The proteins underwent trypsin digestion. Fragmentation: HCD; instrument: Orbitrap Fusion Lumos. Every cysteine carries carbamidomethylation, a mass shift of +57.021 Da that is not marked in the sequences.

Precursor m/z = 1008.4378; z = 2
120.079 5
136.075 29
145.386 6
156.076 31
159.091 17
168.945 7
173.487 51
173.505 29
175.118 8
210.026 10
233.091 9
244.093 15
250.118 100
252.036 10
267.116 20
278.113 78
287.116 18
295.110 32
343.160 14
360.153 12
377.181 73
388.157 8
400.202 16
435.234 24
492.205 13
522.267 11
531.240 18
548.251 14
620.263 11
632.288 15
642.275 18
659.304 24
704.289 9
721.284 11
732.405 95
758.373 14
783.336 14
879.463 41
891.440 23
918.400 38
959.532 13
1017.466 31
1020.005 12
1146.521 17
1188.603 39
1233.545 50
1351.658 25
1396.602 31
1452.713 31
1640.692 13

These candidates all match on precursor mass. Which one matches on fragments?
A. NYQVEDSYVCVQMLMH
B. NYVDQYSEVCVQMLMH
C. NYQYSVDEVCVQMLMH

Choice B (NYVDQYSEVCVQMLMH). Matched fragment ions of the b and y series: 9 for A, 16 for B and 10 for C.

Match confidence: 99%
Assigned peaks: Imm-Y 136.075, y1 156.076, int(DQ) 244.093, a2 250.118, b2 278.113, y2 287.116, int(VDQ) 343.160, b3-NH3 360.153, b3 377.181, y3 400.202, b4 492.205, y4 531.240, b5 620.263, y5-NH3 642.275, y5 659.304, y6 758.373, b6 783.336, y7 918.400, y8 1017.466, y9 1146.521, y10 1233.545, y11 1396.602